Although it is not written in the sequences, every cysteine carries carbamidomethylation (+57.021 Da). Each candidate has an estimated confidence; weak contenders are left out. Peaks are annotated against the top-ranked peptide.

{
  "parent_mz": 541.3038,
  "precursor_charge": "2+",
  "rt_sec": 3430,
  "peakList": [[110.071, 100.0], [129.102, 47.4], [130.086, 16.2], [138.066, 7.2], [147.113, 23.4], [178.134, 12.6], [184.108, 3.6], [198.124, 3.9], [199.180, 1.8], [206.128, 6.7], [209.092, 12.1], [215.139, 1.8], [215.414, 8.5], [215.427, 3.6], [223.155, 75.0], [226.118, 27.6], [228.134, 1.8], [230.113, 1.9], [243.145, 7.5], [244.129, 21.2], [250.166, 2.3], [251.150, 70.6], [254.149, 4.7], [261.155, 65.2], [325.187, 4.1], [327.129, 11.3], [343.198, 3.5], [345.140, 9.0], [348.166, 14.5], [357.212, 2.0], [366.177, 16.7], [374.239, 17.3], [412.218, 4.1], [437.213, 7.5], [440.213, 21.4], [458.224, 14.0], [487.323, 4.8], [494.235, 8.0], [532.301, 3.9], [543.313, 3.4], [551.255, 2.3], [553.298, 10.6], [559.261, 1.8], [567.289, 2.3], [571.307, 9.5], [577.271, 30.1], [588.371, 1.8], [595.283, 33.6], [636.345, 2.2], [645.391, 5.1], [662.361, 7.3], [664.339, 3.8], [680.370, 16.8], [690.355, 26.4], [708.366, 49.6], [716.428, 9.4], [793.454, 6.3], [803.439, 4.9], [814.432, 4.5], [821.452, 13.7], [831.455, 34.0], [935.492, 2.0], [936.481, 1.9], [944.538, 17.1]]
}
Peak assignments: 147.113 y1 +K | 261.155 y2 +N | 374.239 y3 +L | 487.323 y4 +L | 588.371 y5 +T | 645.391 y6 +G | 716.428 y7 +A | 831.455 y8 +D | 944.538 y9 +L | 251.150 b2 +HL | 366.177 b3 +D | 437.213 b4 +A | 494.235 b5 +G | 595.283 b6 +T | 708.366 b7 +L | 821.452 b8 +L | 935.492 b9 +N | 129.102 y1-H2O | 130.086 y1-NH3 | 243.145 y2-H2O | 244.129 y2-NH3 | 357.212 y3-NH3 | 814.432 y8-NH3 | 348.166 b3-H2O | 577.271 b6-H2O | 690.355 b7-H2O | 803.439 b8-H2O | 223.155 a2 | 567.289 a6 | 680.370 a7 | 793.454 a8 | 532.301 parent-H2O++ | 215.139 internal TL | 228.134 internal LN | 230.113 internal AGT | 343.198 internal AGTL | 345.140 internal DAGT | 110.071 imm H
Call: HLDAGTLLNK [confident, 99%]
Formula: C47H80N14O15
Theoretical neutral mass: 1080.5928 Da
Precursor error: +0.3 ppm
Neutral mass: 1080.593 Da
Order not shown by the fragments: none

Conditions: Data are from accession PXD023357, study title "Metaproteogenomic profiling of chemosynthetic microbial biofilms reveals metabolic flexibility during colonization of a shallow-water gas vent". Recorded for this sample: organism: microbial mat metagenome (Epsilon- and Gammaproteobacteria); material: filamentous microbial biofilm; setting: shallow-water marine gas vent, about 3 m depth; extract: total protein, Laemmli buffer and urea, in-gel trypsin digest; method: label-free nanoLC-MS/MS, C18, Q Exactive HF, data-dependent acquisition. The protein sample was treated with trypsin for digestion.